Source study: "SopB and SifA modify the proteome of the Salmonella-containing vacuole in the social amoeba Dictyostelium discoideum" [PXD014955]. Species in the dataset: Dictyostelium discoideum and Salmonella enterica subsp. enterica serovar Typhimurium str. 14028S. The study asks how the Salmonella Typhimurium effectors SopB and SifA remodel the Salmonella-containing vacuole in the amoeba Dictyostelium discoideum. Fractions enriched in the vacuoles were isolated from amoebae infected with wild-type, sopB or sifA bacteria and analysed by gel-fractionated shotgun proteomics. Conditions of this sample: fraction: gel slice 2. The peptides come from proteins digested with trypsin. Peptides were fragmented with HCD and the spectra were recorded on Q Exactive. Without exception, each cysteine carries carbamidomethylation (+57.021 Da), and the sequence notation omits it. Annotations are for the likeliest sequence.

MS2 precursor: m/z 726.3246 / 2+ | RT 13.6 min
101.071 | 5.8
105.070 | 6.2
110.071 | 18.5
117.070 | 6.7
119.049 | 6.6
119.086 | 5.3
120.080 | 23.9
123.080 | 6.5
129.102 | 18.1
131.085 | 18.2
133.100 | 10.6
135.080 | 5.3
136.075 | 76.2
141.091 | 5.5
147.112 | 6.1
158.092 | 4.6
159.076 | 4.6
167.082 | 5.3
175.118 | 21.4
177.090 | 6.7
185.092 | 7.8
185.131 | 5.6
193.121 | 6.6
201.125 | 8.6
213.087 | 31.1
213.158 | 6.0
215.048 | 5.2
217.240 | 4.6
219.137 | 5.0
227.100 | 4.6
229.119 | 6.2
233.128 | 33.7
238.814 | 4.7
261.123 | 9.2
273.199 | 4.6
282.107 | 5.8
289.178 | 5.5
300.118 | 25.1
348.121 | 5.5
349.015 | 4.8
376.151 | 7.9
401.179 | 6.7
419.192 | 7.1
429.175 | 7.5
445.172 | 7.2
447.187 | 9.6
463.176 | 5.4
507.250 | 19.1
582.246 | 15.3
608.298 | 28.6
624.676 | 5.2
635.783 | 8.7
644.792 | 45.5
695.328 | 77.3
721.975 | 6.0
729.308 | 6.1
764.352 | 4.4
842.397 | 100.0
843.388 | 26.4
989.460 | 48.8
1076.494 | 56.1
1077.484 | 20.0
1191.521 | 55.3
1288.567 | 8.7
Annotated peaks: 842.397 is y8; 695.328 is y7; 136.075 is imm. Y; 1076.494 is y10; 1191.521 is y11; 989.460 is y9; 644.792 is y12++; 233.128 is a2; 213.087 is internal PD; 608.298 is y6; 300.118 is internal PDS; 120.080 is imm. F; 175.118 is y1; 507.250 is y5; 447.187 is internal PDSF; 261.123 is b2; 635.783 is y12-H2O++; 1288.567 is y12; 376.151 is b3; 185.092 is internal PD-CO; 445.172 is b4-H2O; 282.107 is internal PDS-H2O; 463.176 is b4; 159.076 is internal SA; 158.092 is y1-NH3
Rank 1: YPDSFFSTSASSR
Match confidence: 0.99
Modifications: none
Molecular formula: C64H90N16O23
Monoisotopic mass: 1450.6365 Da
Precursor error: -1.3 ppm
Matched intensity: 70%
Taxon: Dictyostelium discoideum
Neutral mass: 1450.635 Da